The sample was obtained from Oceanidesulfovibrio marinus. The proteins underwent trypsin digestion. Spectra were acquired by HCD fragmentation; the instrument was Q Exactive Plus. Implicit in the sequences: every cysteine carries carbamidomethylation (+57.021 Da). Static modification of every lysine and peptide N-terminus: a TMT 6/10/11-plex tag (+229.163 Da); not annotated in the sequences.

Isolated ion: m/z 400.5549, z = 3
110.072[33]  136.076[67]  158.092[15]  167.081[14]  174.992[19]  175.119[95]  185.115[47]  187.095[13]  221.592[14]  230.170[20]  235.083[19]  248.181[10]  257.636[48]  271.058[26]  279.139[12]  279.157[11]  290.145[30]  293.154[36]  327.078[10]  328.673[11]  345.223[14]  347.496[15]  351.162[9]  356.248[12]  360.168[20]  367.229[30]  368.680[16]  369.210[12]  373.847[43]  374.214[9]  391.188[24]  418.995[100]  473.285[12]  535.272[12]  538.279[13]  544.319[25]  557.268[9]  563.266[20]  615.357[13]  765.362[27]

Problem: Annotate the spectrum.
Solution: y1 +R (175.119), y3 +AV (345.223), y4 +Q (473.285), y5 +A (544.319), y6 +A (615.357), b1 +H (367.229), b2^2 +M(ox) (257.636), b3^2 +A (293.154), b4^2 +A (328.673), y1-NH3 (158.092), Imm-H (110.072), whole tag (230.170)

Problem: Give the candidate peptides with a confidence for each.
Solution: HM(ox)AAAQAVR
Confidence: confident

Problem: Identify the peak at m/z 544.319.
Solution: m/z 544.319 = y5; the last 5 residues (AQAVR), charge 1+.